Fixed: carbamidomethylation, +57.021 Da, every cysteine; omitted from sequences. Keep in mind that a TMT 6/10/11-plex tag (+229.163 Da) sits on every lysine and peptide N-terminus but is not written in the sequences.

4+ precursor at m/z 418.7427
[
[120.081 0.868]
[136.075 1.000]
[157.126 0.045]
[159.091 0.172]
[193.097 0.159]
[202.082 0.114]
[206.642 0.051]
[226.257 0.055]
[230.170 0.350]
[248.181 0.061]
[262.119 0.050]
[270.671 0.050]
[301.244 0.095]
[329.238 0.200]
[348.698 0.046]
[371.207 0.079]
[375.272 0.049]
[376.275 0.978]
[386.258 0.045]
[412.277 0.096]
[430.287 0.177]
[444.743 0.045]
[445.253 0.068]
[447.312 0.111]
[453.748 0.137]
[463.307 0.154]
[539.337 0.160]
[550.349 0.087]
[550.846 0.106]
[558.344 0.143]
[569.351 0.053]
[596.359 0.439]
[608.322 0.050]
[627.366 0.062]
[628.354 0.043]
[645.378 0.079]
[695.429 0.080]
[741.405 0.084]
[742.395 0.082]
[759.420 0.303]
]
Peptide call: VTQSNFAVGYK
Reliability: near certain, 99%
Bonds covered: 9 of 10
Protein: Non-selective voltage-gated ion channel VDAC1 (VDAC1, P21796)
Location: 164-174
Measured neutral mass: 1670.942 Da
Order not shown by the fragments: F6-A7
Assigned peaks:
[
[120.081 0.868] [imm. F]
[136.075 1.000] [imm. Y]
[157.126 0.045] [none]
[159.091 0.172] [none]
[193.097 0.159] [none]
[202.082 0.114] [internal SN]
[206.642 0.051] [none]
[226.257 0.055] [none]
[230.170 0.350] [intact tag]
[248.181 0.061] [none]
[262.119 0.050] [internal NF]
[270.671 0.050] [none]
[301.244 0.095] [a1]
[329.238 0.200] [b1]
[348.698 0.046] [none]
[371.207 0.079] [none]
[375.272 0.049] [none]
[376.275 0.978] [y1]
[386.258 0.045] [none]
[412.277 0.096] [b2-H2O]
[430.287 0.177] [b2]
[444.743 0.045] [none]
[445.253 0.068] [none]
[447.312 0.111] [none]
[453.748 0.137] [none]
[463.307 0.154] [none]
[539.337 0.160] [y2]
[550.349 0.087] [none]
[550.846 0.106] [none]
[558.344 0.143] [b3]
[569.351 0.053] [none]
[596.359 0.439] [y3]
[608.322 0.050] [none]
[627.366 0.062] [b4-H2O]
[628.354 0.043] [b4-NH3]
[645.378 0.079] [b4]
[695.429 0.080] [y4]
[741.405 0.084] [b5-H2O]
[742.395 0.082] [b5-NH3]
[759.420 0.303] [b5]
]

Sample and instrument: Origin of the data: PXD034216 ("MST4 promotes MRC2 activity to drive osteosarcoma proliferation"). Sample: Homo sapiens. Sample conditions: strain: SaOS-2; material: osteosarcoma cells; tmt mix: MST4 overexpression and empty vector control, three replicates each. The digest was prepared with trypsin. Setup: Orbitrap Fusion, HCD.